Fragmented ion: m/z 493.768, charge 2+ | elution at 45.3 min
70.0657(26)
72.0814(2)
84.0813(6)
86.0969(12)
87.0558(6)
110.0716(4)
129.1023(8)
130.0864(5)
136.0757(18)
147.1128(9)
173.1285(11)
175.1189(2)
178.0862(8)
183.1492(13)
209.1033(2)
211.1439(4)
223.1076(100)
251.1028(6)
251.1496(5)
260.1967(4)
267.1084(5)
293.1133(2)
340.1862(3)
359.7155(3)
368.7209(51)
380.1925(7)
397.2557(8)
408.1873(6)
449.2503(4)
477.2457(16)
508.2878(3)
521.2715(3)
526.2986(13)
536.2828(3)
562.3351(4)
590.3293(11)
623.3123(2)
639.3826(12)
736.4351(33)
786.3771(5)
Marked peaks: y1 at 147.1128, y2 at 260.1967, y3 at 397.2557, y4 at 526.2986, y5 at 639.3826, y6 at 736.4351, y6++ at 368.7209, b2 at 251.1028, y1-H2O at 129.1023, y1-NH3 at 130.0864, y4-H2O at 508.2878, y6-H2O++ at 359.7155, a2 at 223.1076, int PI-CO at 183.1492, int PI at 211.1439, int HI at 251.1496, int EH at 267.1084, int PIE at 340.1862, int IEH at 380.1925, int PIEH at 477.2457, int PIEHI at 590.3293, Imm-P at 70.0657, Imm-K-NH3 at 84.0813, Imm-L/I at 86.0969, Imm-H at 110.0716, Imm-Y at 136.0757
Call: SYPIEHIK
Certainty: high, 99%
Next best: none close
Molecular formula: C46H71N11O13
Taxon: Segatella baroniae
Cleavage: one end was not made by the enzyme
Residues whose order the peaks leave open: S1-Y2

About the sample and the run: The sample under study is from Segatella baroniae B14. Recorded for this sample: strain: B14; material: cells; medium: M2-B. The peptides result from digestion with trypsin. Instrument: Q Exactive HF; fragmentation: HCD.